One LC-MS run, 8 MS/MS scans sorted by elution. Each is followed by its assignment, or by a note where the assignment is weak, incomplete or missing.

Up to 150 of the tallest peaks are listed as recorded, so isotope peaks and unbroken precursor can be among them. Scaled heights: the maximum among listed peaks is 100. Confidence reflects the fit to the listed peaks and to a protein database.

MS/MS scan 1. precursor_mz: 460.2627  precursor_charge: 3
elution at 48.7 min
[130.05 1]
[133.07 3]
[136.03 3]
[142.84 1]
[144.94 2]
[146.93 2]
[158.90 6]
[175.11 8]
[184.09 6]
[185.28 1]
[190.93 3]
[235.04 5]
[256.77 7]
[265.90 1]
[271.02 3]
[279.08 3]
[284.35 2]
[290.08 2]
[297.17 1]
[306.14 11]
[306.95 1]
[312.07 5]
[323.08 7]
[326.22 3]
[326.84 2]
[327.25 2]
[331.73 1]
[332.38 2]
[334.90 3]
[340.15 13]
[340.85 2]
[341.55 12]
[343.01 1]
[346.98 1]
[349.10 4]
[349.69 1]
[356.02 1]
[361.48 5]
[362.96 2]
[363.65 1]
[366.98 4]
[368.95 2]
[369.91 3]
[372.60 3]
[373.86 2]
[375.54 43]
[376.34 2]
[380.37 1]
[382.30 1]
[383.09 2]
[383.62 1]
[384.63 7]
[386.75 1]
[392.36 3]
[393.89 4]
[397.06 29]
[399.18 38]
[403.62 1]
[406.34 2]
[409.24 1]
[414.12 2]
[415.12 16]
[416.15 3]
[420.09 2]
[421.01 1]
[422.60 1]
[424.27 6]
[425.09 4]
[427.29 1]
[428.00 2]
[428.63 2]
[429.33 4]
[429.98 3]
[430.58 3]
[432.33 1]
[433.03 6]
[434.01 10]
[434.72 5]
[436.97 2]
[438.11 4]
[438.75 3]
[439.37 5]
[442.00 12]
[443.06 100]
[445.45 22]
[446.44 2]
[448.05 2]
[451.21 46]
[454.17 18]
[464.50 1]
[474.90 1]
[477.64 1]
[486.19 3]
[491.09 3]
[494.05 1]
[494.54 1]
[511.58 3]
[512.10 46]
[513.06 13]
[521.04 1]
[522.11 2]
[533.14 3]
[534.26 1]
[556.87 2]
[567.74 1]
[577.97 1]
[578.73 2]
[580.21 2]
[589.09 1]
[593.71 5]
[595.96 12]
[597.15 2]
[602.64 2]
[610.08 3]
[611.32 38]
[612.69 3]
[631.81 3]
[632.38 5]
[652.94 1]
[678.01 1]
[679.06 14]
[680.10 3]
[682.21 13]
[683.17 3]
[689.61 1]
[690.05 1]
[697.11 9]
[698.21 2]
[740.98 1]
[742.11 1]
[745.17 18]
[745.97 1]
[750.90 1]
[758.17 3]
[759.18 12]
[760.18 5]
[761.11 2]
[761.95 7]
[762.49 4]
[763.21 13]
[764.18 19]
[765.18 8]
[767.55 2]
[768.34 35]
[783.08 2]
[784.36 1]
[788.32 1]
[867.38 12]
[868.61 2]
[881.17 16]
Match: [TMTpro]-AGYTAVISHR [99%]
Matched peaks:
136.03 Y immonium
175.11 y1
306.14 y5++
312.07 y2
341.55 y6++
375.54 b5-H2O++
399.18 y3
415.12 b2-H2O
416.15 b2-H2O 13C
433.03 b2
434.01 b6++
454.17 prec-H2O+++
512.10 y4
513.06 y4 13C
611.32 y5
682.21 y6
683.17 y6 13C
697.11 b4
698.21 b4 13C
768.34 b5
867.38 b6

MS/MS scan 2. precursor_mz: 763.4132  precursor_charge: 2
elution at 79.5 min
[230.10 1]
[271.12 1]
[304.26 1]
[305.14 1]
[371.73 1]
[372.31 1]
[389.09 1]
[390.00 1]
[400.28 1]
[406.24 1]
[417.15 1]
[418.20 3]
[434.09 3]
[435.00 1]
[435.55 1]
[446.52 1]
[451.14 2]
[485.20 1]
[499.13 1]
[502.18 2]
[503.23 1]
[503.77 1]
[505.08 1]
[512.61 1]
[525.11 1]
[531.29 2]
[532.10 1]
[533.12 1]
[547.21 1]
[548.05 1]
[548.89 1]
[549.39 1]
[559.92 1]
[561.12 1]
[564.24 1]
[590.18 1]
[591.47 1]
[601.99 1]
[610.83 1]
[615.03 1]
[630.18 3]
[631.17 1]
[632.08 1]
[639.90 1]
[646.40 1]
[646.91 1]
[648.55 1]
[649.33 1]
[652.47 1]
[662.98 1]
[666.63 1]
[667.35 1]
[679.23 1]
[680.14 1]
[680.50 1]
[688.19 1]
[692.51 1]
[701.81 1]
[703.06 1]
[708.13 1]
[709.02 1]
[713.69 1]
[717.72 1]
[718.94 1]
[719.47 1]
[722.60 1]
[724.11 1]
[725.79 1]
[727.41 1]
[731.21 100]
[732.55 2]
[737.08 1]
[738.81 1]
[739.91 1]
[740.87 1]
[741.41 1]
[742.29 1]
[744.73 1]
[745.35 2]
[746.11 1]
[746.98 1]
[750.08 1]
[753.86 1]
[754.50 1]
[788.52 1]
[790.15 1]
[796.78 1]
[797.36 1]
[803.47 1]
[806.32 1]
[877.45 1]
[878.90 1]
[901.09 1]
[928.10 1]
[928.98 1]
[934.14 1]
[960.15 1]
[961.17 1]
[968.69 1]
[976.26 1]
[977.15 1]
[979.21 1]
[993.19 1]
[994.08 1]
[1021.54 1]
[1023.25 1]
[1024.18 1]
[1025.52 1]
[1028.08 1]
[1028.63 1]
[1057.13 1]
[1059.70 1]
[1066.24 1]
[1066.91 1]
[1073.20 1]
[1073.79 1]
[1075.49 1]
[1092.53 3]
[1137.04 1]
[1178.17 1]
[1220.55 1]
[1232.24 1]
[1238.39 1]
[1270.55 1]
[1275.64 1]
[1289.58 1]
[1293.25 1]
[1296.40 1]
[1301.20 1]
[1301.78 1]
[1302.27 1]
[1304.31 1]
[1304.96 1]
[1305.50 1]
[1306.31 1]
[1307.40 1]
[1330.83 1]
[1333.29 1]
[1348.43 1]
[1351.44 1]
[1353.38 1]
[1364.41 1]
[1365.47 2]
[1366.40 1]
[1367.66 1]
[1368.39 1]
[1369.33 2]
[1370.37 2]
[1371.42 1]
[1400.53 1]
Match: [TMTpro]-EVGM[Oxidation]TGEITLR [60%]
Matched peaks:
434.09 b1
435.00 b1 13C
1092.53 y10

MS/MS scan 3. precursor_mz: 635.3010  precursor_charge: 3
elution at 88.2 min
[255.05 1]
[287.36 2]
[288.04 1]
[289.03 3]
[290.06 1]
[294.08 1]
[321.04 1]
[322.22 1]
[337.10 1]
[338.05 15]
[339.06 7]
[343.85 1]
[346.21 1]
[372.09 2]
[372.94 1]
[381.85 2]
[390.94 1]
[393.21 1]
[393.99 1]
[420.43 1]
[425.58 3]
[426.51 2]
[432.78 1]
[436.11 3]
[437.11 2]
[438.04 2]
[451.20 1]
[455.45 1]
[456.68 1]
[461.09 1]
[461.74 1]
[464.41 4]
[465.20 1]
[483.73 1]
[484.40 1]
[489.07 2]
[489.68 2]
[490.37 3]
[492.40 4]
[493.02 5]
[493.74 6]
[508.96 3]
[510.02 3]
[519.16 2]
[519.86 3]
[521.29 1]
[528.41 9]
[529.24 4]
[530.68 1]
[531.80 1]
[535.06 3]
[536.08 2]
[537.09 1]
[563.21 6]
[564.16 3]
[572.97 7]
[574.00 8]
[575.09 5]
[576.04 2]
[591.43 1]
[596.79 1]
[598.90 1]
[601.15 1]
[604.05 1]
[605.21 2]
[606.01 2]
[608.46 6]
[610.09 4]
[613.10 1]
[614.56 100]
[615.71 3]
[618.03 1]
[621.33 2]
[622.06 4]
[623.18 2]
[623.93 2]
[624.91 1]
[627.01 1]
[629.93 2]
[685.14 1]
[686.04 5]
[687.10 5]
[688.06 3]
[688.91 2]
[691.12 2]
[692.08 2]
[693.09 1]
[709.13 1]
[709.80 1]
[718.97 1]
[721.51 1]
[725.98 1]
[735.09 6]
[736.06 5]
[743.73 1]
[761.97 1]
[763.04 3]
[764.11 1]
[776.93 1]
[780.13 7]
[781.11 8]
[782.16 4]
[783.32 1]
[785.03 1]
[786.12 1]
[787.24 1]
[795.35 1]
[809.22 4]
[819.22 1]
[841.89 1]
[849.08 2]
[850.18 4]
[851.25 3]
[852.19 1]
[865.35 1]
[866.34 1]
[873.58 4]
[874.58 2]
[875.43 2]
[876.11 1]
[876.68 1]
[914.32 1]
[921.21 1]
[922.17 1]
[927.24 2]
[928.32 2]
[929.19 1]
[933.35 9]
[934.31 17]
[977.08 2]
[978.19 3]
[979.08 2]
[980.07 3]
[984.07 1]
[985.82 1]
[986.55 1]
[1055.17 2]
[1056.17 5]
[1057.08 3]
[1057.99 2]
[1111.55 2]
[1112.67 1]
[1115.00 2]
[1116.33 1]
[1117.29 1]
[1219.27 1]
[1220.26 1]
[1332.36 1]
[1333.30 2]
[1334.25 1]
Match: [TMTpro]-DDSSAFGAYLHM[Oxidation]GGR [90%]
Matched peaks:
289.03 y3
436.11 y4
489.07 y9++
528.41 b8++
535.06 b2
572.97 y5
622.06 b3
623.18 b3 13C
686.04 y6
691.12 b4-H2O
780.13 b5
849.08 y7
1055.17 b8

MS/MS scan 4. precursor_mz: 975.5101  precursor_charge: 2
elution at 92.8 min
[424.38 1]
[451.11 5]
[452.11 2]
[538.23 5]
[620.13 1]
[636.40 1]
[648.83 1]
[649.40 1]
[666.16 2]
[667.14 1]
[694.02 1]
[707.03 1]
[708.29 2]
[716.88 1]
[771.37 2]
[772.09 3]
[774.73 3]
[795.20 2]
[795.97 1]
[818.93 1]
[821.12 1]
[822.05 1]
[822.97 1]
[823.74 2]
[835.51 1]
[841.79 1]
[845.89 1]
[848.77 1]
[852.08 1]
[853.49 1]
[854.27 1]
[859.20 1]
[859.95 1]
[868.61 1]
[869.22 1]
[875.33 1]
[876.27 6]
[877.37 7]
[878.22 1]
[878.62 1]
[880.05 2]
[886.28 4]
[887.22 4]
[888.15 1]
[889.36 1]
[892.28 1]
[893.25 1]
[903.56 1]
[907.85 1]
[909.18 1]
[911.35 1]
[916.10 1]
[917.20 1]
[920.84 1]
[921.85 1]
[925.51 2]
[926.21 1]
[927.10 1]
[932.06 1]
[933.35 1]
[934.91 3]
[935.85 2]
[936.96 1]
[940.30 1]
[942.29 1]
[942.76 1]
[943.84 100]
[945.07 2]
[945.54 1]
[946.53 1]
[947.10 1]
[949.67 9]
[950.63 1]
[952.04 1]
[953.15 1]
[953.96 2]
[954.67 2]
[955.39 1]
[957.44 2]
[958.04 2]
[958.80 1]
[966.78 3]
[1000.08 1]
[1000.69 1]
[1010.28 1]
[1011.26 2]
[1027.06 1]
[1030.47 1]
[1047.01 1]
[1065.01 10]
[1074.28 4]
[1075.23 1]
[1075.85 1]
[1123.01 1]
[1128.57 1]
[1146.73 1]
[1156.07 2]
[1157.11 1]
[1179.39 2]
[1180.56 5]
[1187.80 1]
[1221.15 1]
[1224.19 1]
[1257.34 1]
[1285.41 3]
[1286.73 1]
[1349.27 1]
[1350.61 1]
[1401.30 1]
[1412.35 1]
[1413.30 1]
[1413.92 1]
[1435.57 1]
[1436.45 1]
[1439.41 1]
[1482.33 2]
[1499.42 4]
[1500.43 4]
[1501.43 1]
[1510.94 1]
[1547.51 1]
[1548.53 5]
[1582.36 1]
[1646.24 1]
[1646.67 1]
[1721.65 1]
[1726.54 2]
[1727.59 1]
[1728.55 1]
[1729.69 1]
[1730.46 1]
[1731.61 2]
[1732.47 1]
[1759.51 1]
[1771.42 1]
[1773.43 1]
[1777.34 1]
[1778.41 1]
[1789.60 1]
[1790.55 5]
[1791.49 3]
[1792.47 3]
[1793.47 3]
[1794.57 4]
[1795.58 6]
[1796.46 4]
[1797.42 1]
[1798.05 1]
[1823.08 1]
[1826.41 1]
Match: [TMTpro]-FGM[Oxidation]DDSTPIQSK[TMTpro] [90%]
Matched peaks:
451.11 y1
452.11 b1
538.23 y2
666.16 y3
667.14 y3 13C
876.27 y5
886.28 b5
1074.28 b7
1075.23 b7 13C
1179.39 y8
1499.42 b11
1500.43 b11 13C

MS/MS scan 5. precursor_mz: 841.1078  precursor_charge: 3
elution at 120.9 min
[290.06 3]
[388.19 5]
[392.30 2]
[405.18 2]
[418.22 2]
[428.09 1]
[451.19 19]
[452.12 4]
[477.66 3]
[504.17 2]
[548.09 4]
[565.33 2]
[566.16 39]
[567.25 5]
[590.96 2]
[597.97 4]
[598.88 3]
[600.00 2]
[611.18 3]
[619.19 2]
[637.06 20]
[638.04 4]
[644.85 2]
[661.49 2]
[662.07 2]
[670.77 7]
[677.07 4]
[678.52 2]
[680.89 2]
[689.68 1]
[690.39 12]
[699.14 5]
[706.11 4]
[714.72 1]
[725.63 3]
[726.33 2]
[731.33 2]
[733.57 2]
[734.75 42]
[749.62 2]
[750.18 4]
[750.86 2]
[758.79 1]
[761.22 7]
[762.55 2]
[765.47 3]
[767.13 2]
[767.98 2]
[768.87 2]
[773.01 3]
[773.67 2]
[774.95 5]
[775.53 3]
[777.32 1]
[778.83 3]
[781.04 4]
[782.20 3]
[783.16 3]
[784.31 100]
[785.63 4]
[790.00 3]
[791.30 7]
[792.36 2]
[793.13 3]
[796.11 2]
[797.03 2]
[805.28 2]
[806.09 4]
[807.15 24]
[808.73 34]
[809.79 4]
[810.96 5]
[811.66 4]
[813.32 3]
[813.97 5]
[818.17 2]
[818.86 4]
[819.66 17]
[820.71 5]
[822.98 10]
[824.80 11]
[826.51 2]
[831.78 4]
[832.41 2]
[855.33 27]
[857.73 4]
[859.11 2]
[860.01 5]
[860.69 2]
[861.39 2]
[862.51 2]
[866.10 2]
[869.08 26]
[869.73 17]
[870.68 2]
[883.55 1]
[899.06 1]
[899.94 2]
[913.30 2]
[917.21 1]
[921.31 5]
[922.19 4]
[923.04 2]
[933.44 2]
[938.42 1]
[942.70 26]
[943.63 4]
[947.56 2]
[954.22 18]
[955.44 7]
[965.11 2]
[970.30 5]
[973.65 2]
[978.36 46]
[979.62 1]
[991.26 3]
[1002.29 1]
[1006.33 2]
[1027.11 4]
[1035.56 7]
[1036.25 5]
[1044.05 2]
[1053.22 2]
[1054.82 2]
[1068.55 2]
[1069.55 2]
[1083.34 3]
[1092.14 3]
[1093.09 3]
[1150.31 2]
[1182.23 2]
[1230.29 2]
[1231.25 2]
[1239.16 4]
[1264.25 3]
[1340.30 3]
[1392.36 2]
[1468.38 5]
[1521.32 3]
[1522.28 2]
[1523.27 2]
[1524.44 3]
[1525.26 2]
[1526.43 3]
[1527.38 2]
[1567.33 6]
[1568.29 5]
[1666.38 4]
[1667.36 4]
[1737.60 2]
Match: [TMTpro]-SAGGETPSTFTGAVVAM[Oxidation]ADK[TMTpro] [99%]
Matched peaks:
451.19 y1
452.12 y1 13C
548.09 y2-H2O
566.16 y2
567.25 y2 13C
619.19 y3-H2O
637.06 y3
638.04 y3 13C
690.39 b12-H2O++
734.75 b13++
784.31 y4 or b14++
807.15 b6
824.80 b15-H2O++
855.33 y5
857.73 y14++
869.08 b16++
942.70 b17++
954.22 y6
978.36 b18++
991.26 b8
1468.38 b13
1737.60 b16

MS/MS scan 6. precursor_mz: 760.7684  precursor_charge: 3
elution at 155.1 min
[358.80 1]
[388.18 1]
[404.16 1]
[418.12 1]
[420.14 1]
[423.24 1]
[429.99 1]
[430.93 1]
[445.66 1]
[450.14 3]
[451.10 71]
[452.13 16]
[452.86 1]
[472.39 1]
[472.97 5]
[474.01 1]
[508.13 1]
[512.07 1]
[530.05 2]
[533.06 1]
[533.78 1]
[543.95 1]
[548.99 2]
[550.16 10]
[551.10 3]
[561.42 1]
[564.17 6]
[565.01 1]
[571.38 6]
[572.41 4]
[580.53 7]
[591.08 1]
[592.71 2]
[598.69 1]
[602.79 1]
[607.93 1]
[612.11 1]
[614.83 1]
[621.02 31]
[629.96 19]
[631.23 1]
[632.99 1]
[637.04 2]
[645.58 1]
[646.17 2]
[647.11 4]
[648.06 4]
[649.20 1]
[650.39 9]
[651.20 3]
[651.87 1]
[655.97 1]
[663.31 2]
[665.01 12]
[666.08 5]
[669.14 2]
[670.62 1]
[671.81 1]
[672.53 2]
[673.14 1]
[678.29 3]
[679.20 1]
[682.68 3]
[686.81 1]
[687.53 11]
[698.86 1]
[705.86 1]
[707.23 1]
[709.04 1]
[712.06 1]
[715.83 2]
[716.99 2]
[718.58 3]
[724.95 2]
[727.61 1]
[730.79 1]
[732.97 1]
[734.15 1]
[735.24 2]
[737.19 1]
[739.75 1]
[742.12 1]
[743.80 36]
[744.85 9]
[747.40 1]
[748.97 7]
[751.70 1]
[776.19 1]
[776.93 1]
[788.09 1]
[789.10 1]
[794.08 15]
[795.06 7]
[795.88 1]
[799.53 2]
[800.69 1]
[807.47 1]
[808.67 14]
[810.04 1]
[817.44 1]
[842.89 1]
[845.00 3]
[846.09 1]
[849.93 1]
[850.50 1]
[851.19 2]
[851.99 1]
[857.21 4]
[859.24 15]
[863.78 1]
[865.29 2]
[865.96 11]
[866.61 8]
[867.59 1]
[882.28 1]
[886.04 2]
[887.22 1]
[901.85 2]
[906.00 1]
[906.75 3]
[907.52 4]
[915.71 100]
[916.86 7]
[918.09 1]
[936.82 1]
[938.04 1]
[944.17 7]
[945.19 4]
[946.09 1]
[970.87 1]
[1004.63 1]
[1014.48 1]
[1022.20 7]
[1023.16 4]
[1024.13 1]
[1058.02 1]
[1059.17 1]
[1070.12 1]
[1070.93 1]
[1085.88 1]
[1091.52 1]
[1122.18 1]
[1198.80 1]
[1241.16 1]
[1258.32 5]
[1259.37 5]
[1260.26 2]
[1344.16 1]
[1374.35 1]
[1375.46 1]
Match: [TMTpro]-VEIAQVNTVDIEDVK[TMTpro] [99%]
Matched peaks:
451.10 y1
452.13 y1 13C
550.16 y2
551.10 y2 13C
621.02 b9-H2O++
629.96 b9++
646.17 b3
647.11 y3-H2O
665.01 y3
666.08 y3 13C
687.53 b10++
716.99 b4
743.80 b11++
794.08 y4
795.06 y4 13C
808.67 b12++ or y12-H2O++
865.96 b13++
915.71 b14++
944.17 b6
945.19 b6 13C
1022.20 y6
1023.16 y6 13C
1258.32 b9

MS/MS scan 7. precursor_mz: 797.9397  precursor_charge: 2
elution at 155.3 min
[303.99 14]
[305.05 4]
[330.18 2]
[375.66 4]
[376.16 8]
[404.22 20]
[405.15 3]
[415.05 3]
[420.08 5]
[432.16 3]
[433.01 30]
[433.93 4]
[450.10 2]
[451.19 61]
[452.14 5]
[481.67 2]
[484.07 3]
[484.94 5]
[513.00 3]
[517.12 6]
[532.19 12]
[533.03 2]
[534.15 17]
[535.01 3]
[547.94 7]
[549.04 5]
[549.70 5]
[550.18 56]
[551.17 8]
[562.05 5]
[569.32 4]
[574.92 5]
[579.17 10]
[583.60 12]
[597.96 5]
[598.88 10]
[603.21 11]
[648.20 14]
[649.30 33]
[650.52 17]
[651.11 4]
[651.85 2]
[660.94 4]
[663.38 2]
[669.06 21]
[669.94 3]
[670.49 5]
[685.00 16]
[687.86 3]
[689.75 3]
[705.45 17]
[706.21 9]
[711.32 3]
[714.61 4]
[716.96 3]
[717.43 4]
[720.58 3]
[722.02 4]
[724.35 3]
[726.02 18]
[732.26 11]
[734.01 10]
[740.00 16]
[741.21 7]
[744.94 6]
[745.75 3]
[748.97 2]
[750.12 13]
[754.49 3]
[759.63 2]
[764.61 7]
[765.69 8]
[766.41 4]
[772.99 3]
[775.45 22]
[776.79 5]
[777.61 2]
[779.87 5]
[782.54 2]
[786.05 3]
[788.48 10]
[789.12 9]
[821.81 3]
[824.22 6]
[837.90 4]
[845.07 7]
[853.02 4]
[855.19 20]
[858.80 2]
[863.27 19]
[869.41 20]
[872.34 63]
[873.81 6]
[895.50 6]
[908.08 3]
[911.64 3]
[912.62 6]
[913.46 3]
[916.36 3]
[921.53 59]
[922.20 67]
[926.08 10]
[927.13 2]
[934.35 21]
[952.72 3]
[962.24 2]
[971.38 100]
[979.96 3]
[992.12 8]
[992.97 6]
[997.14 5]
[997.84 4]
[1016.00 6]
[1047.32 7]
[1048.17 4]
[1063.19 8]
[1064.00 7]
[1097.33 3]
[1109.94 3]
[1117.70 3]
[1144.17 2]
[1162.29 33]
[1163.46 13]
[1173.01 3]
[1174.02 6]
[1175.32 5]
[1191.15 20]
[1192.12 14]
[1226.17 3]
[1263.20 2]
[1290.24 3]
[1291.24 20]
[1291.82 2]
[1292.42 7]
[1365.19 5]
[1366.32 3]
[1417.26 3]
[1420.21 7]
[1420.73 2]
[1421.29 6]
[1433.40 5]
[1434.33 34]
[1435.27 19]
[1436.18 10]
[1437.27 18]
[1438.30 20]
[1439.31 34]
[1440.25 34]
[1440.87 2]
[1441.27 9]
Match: [TMTpro]-VQAFLALDEER [99%]
Matched peaks:
303.99 y2
376.16 a1
404.22 b1
405.15 b1 13C
433.01 y3
433.93 y3 13C
532.19 b2
533.03 b2 13C
547.94 y4
603.21 b3
732.26 b4-H2O or y6
750.12 b4
863.27 b5
916.36 b6-H2O
934.35 b6
1047.32 b7
1048.17 b7 13C
1063.19 y9
1162.29 b8
1163.46 b8 13C
1191.15 y10
1192.12 y10 13C

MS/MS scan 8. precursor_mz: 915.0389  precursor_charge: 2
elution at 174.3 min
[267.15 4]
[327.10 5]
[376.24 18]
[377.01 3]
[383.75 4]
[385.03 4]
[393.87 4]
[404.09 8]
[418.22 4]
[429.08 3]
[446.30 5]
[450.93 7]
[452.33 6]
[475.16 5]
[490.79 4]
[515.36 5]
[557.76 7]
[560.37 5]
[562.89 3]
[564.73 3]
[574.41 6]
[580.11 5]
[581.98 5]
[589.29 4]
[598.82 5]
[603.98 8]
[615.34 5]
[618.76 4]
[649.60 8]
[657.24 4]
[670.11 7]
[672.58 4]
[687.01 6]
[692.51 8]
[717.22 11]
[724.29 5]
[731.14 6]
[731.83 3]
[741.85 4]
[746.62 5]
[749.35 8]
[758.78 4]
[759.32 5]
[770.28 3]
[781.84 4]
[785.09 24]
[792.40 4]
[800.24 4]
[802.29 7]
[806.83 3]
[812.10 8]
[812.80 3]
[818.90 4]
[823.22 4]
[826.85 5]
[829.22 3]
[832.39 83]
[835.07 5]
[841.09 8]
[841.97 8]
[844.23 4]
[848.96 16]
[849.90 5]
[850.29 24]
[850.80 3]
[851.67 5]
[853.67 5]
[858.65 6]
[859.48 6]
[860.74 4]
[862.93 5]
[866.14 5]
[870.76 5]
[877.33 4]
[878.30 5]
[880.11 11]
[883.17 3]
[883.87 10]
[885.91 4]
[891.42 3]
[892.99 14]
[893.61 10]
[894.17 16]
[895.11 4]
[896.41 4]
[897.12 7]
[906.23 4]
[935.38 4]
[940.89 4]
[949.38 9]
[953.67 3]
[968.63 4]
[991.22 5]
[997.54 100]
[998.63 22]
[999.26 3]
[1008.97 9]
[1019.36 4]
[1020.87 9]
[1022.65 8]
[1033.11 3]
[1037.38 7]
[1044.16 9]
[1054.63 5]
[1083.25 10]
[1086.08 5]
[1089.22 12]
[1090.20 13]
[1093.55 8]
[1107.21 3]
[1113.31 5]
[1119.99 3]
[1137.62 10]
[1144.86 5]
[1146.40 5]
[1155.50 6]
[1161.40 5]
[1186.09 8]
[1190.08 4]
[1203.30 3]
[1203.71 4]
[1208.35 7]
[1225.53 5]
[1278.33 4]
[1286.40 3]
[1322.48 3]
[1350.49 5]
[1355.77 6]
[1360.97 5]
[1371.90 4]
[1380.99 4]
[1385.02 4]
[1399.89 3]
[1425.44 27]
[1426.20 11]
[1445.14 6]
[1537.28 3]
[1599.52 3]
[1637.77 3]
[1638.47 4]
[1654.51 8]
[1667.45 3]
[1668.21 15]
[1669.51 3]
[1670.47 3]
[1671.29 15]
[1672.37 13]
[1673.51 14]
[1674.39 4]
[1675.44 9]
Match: [TMTpro]-VAELDPDLIIISAR [99%]
Matched peaks:
376.24 a1
404.09 b1
429.08 y4-NH3
475.16 b2
603.98 b3
717.22 b4
832.39 b5
997.54 y9
998.63 y9 13C
1225.53 y11
1425.44 y13

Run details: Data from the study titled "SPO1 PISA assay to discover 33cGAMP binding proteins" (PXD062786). The sample derives from Bacillus phage SPO1. Proteolysis: trypsin. Instrument used: Orbitrap Eclipse. Fragmentation used: CID. Low-resolution MS/MS; allow 0.5 m/z on fragment masses.